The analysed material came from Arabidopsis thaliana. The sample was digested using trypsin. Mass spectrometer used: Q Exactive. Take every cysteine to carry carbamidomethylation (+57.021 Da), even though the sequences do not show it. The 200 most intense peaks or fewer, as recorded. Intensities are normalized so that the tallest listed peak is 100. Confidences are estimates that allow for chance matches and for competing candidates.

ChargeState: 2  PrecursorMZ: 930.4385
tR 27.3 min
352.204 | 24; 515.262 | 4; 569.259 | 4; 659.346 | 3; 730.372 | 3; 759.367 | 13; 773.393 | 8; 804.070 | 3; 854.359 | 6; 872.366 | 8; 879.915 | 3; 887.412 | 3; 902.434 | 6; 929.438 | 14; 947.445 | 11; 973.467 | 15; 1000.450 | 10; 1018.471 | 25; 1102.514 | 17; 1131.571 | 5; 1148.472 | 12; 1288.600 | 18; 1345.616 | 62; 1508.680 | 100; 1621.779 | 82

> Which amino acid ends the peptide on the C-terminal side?
Residue: arginine (R).

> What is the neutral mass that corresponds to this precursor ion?
It is 1858.862 Da, since (m/z − 1.00728) × 2 gives that value.

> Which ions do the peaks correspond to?
515.262 b4 | 659.346 y6 | 773.393 y7 | 879.915 y15^2 | 887.412 b7 | 902.434 y8 | 973.467 y9 | 1102.514 y10 | 1288.600 y11 | 1345.616 y12 | 1508.680 y13 | 1621.779 y14

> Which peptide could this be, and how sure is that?
THLYGWEAENAVENAR
Match confidence: 0.99
Other possibilities: none found

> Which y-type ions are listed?
y6, y7, y8, y9, y10, y11, y12, y13, y14 and y15.

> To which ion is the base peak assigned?
mz=1508.680; ion=y13; description=the last 13 residues (YGWEAENAVENAR), charge 1+

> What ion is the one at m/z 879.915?
m/z 879.915 = y15^2; the last 15 residues (HLYGWEAENAVENAR), charge 2+.